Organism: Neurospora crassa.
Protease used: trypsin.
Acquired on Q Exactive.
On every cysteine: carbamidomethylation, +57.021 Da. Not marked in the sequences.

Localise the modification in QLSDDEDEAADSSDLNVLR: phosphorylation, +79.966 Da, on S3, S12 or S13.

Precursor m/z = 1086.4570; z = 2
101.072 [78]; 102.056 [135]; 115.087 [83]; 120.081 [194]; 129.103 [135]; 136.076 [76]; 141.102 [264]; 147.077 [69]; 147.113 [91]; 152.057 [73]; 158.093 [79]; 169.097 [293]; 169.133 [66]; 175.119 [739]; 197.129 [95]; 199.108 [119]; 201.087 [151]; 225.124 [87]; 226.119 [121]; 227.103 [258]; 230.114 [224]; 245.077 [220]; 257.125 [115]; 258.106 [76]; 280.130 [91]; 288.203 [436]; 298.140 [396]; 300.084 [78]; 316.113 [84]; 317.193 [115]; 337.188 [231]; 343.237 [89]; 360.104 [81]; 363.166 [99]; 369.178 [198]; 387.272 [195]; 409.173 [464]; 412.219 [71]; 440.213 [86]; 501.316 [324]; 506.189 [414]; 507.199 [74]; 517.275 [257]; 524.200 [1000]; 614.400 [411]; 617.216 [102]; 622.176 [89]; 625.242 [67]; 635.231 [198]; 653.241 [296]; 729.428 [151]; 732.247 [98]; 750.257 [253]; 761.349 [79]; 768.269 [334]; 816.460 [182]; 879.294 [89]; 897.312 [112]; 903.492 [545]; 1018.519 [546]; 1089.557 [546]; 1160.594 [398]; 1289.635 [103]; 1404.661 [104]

For y8 at 903.492, y9 at 1018.519 and y10 at 1089.557, S3 gives a match and placement on S12 gives none. Putting the modification on S3 matches y8 at 903.492, y9 at 1018.519 and y10 at 1089.557; putting it on S13 does not. Localized to S3: QLS[Phospho]DDEDEAADSSDLNVLR.

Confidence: 0.99
Marked peaks:
y1 175.12
y2 288.20
y3 387.27
y4 501.32
y5 614.40
y6 729.43
y7 816.46
y8 903.49
y9 1018.52
y10 1089.56
y11 1160.59
y12 1289.64
y13 1404.66
y1-NH3 158.09
b2-NH3 225.12
b5-NH3 622.18
a1 101.07
internal DEA 316.11
internal DDE 360.10
immonium E 102.06